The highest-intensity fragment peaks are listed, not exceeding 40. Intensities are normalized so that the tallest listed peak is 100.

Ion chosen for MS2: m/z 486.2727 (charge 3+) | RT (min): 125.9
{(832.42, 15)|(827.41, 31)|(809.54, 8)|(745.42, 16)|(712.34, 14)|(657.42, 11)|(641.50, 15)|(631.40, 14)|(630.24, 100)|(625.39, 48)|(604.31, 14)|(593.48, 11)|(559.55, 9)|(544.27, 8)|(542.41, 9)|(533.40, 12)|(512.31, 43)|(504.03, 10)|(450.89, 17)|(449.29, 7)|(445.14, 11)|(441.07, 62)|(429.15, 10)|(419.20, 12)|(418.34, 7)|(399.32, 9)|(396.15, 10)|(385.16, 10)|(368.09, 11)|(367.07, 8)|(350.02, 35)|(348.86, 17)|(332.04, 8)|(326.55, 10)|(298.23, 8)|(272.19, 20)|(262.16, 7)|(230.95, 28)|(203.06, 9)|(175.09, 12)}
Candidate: RLEILSDPNFPR
Confidence: 99%
Molecular formula: C65H105N19O19
Theoretical neutral mass: 1455.7834 Da
Organism: Leishmania donovani
Precursor neutral mass: 1455.796 Da
Marked peaks:
{(832.42, 15) [y(7)]|(827.41, 31) [b(7)]|(809.54, 8) [?]|(745.42, 16) [y(6)]|(712.34, 14) [b(6)]|(657.42, 11) [?]|(641.50, 15) [?]|(631.40, 14) [y(5) isotope]|(630.24, 100) [y(5)]|(625.39, 48) [b(5)]|(604.31, 14) [?]|(593.48, 11) [b(10)++]|(559.55, 9) [?]|(544.27, 8) [?]|(542.41, 9) [?]|(533.40, 12) [y(4)]|(512.31, 43) [b(4)]|(504.03, 10) [?]|(450.89, 17) [?]|(449.29, 7) [?]|(445.14, 11) [?]|(441.07, 62) [?]|(429.15, 10) [?]|(419.20, 12) [y(3)]|(418.34, 7) [?]|(399.32, 9) [b(3)]|(396.15, 10) [?]|(385.16, 10) [?]|(368.09, 11) [?]|(367.07, 8) [?]|(350.02, 35) [?]|(348.86, 17) [?]|(332.04, 8) [?]|(326.55, 10) [?]|(298.23, 8) [?]|(272.19, 20) [y(2)]|(262.16, 7) [?]|(230.95, 28) [?]|(203.06, 9) [?]|(175.09, 12) [y(1)]}

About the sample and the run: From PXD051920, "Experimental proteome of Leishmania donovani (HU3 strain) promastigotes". This one is from Leishmania donovani. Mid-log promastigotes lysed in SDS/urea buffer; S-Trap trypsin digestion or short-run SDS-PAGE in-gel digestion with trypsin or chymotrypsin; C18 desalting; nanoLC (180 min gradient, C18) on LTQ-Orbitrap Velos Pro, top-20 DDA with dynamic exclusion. Proteins were digested with trypsin. The experiment used LTQ Orbitrap Velos as its mass spectrometer. MS2 resolution: low (0.5 m/z tolerance).